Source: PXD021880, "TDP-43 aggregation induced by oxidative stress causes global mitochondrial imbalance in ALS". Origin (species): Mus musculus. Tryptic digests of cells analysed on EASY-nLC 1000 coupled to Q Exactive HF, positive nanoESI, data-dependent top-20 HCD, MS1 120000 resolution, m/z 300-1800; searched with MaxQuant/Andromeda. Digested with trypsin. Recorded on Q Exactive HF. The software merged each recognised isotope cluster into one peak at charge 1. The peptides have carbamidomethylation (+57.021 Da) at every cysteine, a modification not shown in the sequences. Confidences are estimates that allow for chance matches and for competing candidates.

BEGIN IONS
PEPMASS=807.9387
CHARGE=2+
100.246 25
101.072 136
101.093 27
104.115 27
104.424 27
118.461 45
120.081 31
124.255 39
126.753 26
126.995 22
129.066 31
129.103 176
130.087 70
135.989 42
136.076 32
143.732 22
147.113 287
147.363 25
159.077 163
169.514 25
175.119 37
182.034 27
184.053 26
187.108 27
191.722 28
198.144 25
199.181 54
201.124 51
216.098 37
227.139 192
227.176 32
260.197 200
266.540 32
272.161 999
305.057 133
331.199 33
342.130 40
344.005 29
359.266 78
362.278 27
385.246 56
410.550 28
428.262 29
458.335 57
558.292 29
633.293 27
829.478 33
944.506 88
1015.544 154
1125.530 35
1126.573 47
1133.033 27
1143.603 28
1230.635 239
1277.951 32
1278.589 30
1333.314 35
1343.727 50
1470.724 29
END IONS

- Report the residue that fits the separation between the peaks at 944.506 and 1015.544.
  The separation is 71.038, consistent with alanine (A) at residue mass 71.037.

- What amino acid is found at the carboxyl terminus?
  Lysine [K].

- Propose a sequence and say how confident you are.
  1. SAILSQADNEQVVLK	0.99

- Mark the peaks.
  immonium Q at 101.07; y1-H2O at 129.10; y1-NH3 at 130.09; y1 at 147.11; b2 at 159.08; int IL-CO at 199.18; int LS at 201.12; int SQ at 216.10; int IL at 227.18; y2 at 260.20; b3 at 272.16; y3 at 359.27; b4 at 385.25; y4 at 458.34; y7 at 829.48; y8 at 944.51; y9 at 1015.54; y10-NH3 at 1126.57; y10 at 1143.60; y11 at 1230.64; y12 at 1343.73

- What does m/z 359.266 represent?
  Ion: y3. m/z: 359.266. Corresponds to the last 3 residues (VLK), charge 1+.

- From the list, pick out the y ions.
  y1, y2, y3, y4, y7, y8, y9, y10, y11 and y12.